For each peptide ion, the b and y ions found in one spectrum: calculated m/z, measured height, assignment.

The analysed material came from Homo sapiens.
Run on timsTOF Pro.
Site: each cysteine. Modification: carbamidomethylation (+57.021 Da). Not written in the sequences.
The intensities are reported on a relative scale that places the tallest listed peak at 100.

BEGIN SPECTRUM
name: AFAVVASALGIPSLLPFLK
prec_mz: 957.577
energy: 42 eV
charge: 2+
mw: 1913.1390
Peak         MZ           abundance    label
1            290.15       43           b3
2            389.22       41           b4
3            488.29       45           b5
4            504.32       77           y4
5            559.32       38           b6
6            617.40       13           y5
7            646.36       50           b7
8            717.39       27           b8
9            817.52       21           y7
10           830.48       64           b9
11           887.50       30           b10
12           914.57       100          y8
13           1000.58      11           b11
14           1027.66      39           y9
15           1084.68      38           y10
16           1197.76      38           y11
17           1268.80      15           y12
18           1355.83      63           y13
END SPECTRUM

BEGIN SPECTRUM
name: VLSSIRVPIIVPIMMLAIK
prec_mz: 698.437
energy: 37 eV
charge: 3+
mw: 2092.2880
Peak         MZ           abundance    label
1            213.16       75           b2
2            328.71       72           b6++
3            426.77       100          b8++
4            444.32       33           y4
5            575.36       7            y5
6            656.41       42           b6
7            706.40       45           y6
8            719.45       29           y13++
9            755.48       36           b7
10           819.48       34           y7
11           916.54       32           y8
12           917.56       18           b17++
13           941.08       56           y17++
14           965.61       44           b9
15           997.62       75           y18++
16           1078.70      38           b10
END SPECTRUM

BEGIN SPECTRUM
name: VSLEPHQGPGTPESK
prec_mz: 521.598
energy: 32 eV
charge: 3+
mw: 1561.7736
Peak         MZ           abundance    label
1            363.19       73           y3
2            460.24       70           y4
3            519.25       100          y10++
4            567.78       74           y11++
5            632.30       92           y12++
6            665.33       35           b13++
7            715.36       68           y7
8            772.38       85           y8
9            900.44       43           y9
END SPECTRUM

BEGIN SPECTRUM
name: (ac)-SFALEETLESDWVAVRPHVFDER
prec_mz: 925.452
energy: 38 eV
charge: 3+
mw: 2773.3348
Peak         MZ           abundance    label
1            277.12       69           b2
2            348.16       90           b3
3            461.24       96           b4
4            590.28       77           b5
5            613.33       73           y10++
6            719.32       66           b6
7            813.41       100          y13++
8            820.37       59           b7
9            856.93       69           y14++
10           899.44       49           y7
11           921.45       62           y15++
12           977.99       73           y16++
13           1028.52      36           y17++
14           1093.04      42           y18++
15           1157.56      46           y19++
16           1214.10      39           y20++
END SPECTRUM

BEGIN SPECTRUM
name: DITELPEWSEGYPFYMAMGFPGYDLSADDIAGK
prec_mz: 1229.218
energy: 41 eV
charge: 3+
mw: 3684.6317
Peak         MZ           abundance    label
1            275.17       24           y3
2            459.21       21           b4
3            503.28       41           y5
4            572.29       35           b5
5            661.32       100          y13++
6            689.35       31           y7
7            734.85       44           y14++
8            763.36       21           y15++
9            776.38       10           y8
10           828.88       30           y16++
11           984.47       14           b8
12           1004.49      14           y10
13           1011.45      28           y19++
14           1071.50      8            b9
15           1133.51      34           y21++
16           1167.55      17           y11
17           1200.54      5            b10
18           1243.56      29           y23++
19           1308.08      25           y24++
20           1321.63      26           y13
21           1420.63      22           b12
END SPECTRUM

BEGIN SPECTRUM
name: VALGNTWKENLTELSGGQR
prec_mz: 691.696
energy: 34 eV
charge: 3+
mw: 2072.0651
Peak         MZ           abundance    label
1            284.20       100          b3
2            417.22       57           y4
3            500.27       74           b9++
4            504.25       40           y5
5            556.31       42           b6
6            557.29       60           b10++
7            613.83       55           b11++
8            617.34       26           y6
9            664.35       58           b12++
10           666.35       55           y12++
11           742.39       26           b7
12           746.38       33           y7
13           847.43       40           y8
14           866.93       47           y15++
15           870.48       36           b8
16           895.45       72           y16++
17           951.99       33           y17++
18           987.51       53           y18++
19           999.53       16           b9
20           1113.57      26           b10
21           1203.60      24           y11
END SPECTRUM

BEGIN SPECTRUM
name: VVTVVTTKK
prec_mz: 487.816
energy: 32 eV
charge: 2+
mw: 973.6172
Peak         MZ           abundance    label
1            300.19       100          b3
2            477.30       77           y4
3            576.37       52           y5
4            675.44       80           y6
5            700.42       64           b7
6            776.49       66           y7
7            875.56       91           y8
END SPECTRUM

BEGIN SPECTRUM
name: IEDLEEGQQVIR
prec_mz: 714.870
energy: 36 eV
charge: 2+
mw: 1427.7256
Peak         MZ           abundance    label
1            288.20       99           y2
2            358.16       88           b3
3            471.24       42           b4
4            600.29       100          b5
5            643.39       33           y5
6            700.41       73           y6
7            829.45       63           y7
8            958.50       72           y8
9            1071.58      29           y9
10           1186.61      38           y10
END SPECTRUM

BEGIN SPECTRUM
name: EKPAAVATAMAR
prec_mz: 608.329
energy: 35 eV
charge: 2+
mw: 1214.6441
Peak         MZ           abundance    label
1            448.23       53           y4
2            497.27       69           b5
3            549.28       66           y5
4            596.34       68           b6
5            620.32       48           y6
6            719.39       61           y7
7            790.42       64           y8
8            861.46       100          y9
9            958.51       76           y10
END SPECTRUM

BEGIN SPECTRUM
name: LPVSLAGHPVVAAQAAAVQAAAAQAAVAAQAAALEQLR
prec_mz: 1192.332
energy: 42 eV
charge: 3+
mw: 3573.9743
Peak         MZ           abundance    label
1            288.20       93           y2
2            416.26       68           y3
3            545.30       57           y4
4            656.37       49           y13++
5            658.39       43           y5
6            729.43       77           y6
7            800.46       85           y7
8            826.98       53           b18++
9            871.50       61           y8
10           872.50       75           b9
11           891.01       30           b19++
12           962.02       83           y20++
13           962.04       88           b21++
14           999.56       54           y9
15           1070.60      35           y10
16           1070.64      34           b11
17           1097.11      35           b24++
18           1132.63      100          b25++
19           1141.63      34           y11
20           1141.67      7            b12
21           1168.15      55           b26++
22           1217.66      60           y26++
23           1217.68      71           b27++
24           1253.20      37           b28++
25           1423.79      59           b32++
END SPECTRUM